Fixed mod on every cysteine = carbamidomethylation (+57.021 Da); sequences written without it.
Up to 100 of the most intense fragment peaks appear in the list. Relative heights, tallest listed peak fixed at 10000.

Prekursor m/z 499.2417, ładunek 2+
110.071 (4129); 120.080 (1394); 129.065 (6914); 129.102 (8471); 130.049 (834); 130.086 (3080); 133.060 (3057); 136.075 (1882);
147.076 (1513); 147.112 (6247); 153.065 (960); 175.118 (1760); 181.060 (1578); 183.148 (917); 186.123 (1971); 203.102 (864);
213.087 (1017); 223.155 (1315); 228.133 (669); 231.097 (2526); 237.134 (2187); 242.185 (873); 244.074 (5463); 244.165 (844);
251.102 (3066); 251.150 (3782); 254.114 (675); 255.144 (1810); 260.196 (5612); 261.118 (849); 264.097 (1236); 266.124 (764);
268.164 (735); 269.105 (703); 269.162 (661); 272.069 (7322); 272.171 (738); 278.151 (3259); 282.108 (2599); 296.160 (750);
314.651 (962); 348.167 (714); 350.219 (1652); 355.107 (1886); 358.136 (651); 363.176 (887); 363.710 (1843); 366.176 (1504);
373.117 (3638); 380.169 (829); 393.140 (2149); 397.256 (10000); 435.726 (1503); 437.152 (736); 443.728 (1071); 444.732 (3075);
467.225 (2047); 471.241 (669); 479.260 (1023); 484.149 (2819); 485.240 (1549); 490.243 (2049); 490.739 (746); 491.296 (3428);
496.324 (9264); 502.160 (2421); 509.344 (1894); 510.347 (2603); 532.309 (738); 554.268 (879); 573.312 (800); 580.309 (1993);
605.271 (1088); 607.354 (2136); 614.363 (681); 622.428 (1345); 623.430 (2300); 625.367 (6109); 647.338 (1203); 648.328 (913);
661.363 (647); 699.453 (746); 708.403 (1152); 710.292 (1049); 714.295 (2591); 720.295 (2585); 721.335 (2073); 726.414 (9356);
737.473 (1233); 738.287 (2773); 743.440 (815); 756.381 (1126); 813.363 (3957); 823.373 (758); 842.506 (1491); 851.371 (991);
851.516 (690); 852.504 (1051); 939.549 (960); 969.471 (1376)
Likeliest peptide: [-17.0265]-QCTEVHLK, 0.99
Modified residues: cyclisation to pyroglutamate on the N-terminus; Chemical formula: C42H68N12O14S; Theoretical neutral mass: 996.4699 Da; Explained intensity: 54%; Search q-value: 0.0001; Protein: Protein argonaute-2 (AGO2, Q9UKV8); Position in protein: 461-468; Measured neutral mass: 996.469 Da
Ions assigned: 110.07 is immonium H | 129.10 is y1-H2O | 130.09 is y1-NH3 | 147.11 is y1 | 203.10 is internal-TE-CO | 213.09 is internal-TE-H2O | 223.16 is internal-HL-CO | 231.10 is internal-TE | 237.13 is internal-VH | 242.19 is y2-H2O | 244.07 is a2 | 251.15 is internal-HL | 260.20 is y2 | 272.07 is b2 | 348.17 is internal-EVH-H2O | 350.22 is internal-VHL | 355.11 is b3-H2O | 363.71 is y6(2+) | 366.18 is internal-EVH | 373.12 is b3 | 397.26 is y3 | 443.73 is y7(2+) | 467.23 is internal-TEVH | 479.26 is internal-EVHL | 484.15 is b4-H2O | 496.32 is y4 | 502.16 is b4 | 607.35 is y5-H2O | 625.37 is y5 | 708.40 is y6-H2O | 710.29 is a6 | 726.41 is y6 | 738.29 is b6 | 823.37 is a7 | 851.37 is b7

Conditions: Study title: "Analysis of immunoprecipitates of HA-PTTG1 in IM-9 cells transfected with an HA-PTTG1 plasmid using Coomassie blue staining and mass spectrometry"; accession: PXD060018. The sample is from Homo sapiens. Conditions of this sample: strain: IM-9; material: cells; genotype: overexpression of HA-PTTG1; treatment: anti-HA immunoprecipitation (bait HA-PTTG1); extract: anti-HA agarose immunoprecipitate, SDS-PAGE gel bands. The proteins had been digested by trypsin. These are HCD spectra acquired on LTQ Orbitrap.